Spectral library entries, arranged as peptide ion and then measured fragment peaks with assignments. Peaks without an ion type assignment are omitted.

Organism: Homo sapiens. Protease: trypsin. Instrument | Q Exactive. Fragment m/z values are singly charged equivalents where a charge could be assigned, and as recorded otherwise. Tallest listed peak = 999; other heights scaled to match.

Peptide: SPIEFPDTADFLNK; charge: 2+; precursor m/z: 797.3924
120.082	931	imm(F)
129.103	667	y1-H2O
130.087	240	y1-NH3
147.114	484	y1
157.098	698	a2
167.083	71	b2-H2O
185.094	851	b2
244.131	108	y2-NH3
261.159	401	y2
280.167	410	b3-H2O
296.128	114	PDT-H2O internal
298.178	560	b3
314.136	113	PDT internal
334.143	93	ADF internal
340.189	261	PIE internal
374.243	123	y3
385.177	112	PDTA internal
399.229	117	a4
409.212	91	b4-H2O
427.221	688	b4
487.257	113	PIEF internal
500.201	488	PDTAD internal
521.311	317	y4
546.294	158	a5
574.292	124	b5
636.338	121	y5
647.271	387	PDTADF internal
808.425	250	y7
1020.506	999	y9
1167.580	375	y10
1296.621	128	y11
Reliability: 99%

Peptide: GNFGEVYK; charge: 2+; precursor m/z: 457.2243
120.082	999	imm(F)
129.103	658	y1-H2O
130.087	357	y1-NH3
136.077	825	imm(Y)
144.078	36	a2
147.114	613	y1
155.046	193	b2-NH3
172.073	212	b2
292.167	91	y2-H2O
302.115	64	b3-NH3
310.178	687	y2
334.142	175	FGE internal
359.136	55	b4-NH3
409.249	105	y3
520.280	39	y4-H2O
538.292	57	y4
595.313	187	y5
742.383	64	y6
Reliability: 99%

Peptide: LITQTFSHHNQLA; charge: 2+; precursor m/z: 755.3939
120.082	168	imm(F)
199.182	999	a2
227.177	466	b2
310.214	33	b3-H2O
313.152	76	TQT-H2O internal
328.226	45	b3
331.165	97	TQT internal
362.159	73	SHH internal
380.169	80	HNQ internal
445.237	23	y4
473.213	42	TFSH internal
493.256	45	HNQL internal
565.274	64	y5-NH3
582.302	232	y5
590.298	40	b10(2+)
642.315	28	y11(2+)
702.328	60	y6-NH3
719.367	105	y6
806.393	149	y7
936.448	35	y8-NH3
1036.486	73	y9-H2O
1054.512	204	y9
1165.540	51	y10-NH3
1266.599	50	y11-NH3
1283.622	184	y11
1307.653	105	b11
Reliability: 99%

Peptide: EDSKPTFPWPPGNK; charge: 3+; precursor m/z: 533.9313
120.082	898	imm(F)
129.103	534	y1-H2O
130.087	140	y1-NH3
147.114	220	y1
159.093	257	imm(W)
217.084	36	a2
227.068	43	b2-H2O
261.158	64	y2
269.126	88	PGN internal
318.179	102	y3
328.167	85	PTF-H2O internal
346.178	47	PTF internal
366.181	43	PPGN internal
397.221	37	y4-H2O
415.233	482	y4
474.275	52	KPTF internal
512.287	999	y5
539.250	77	b5-H2O
640.303	41	b6-H2O
641.286	86	b6-NH3
698.361	44	y6
787.369	114	b7-H2O
795.419	38	y7
805.382	95	b7
Reliability: 99%

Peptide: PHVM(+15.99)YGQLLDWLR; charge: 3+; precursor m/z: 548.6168
136.077	917	imm(Y)
158.093	97	y1-NH3
159.093	425	imm(W)
175.120	612	y1
186.088	56	GQ internal
201.126	36	LD-CO internal
214.157	45	QL-CO internal
229.121	37	LD internal
235.121	564	b2
237.136	44	HV internal
242.153	163	QL internal
247.115	63	VM(+15.99) internal
271.177	314	y2-NH3
274.121	128	DW-CO internal
288.205	124	y2
302.115	168	DW internal
334.190	161	b3
342.206	50	LLD internal
351.162	54	b6(2+)
417.225	55	b4-CH4SO
474.286	934	y3
481.227	391	b4
589.313	999	y4
616.292	59	a5
637.315	82	b6-CH4SO
644.292	83	b5
673.313	57	a6
701.312	106	b6
702.400	740	y5
765.369	84	b7-CH4SO
815.483	291	y6
829.371	288	b7
Reliability: 99%